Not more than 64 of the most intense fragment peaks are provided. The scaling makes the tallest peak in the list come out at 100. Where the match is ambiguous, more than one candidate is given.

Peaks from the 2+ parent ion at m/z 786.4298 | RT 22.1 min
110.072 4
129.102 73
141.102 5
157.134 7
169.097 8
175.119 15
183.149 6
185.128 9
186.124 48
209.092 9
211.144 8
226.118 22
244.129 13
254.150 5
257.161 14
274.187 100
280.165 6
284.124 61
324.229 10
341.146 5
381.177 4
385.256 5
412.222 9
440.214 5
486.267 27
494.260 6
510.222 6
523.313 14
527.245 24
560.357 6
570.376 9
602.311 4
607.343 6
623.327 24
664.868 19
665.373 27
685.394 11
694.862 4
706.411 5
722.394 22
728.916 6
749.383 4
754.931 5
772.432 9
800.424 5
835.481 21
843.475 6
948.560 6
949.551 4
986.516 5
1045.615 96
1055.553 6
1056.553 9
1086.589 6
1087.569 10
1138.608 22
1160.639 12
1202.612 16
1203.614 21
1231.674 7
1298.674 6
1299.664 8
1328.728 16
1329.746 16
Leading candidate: IAGKPENIVENM(ox)IK
Confidence: tentative
Precursor neutral mass: 1570.845 Da
Ions assigned: y6 749.383, y10 1202.612, b2 185.128, y1-H2O 129.102, y10-CH4SO 1138.608, a2 157.134, y10 iso1 1203.614

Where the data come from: Cleaved with trypsin. Instrument: Q Exactive.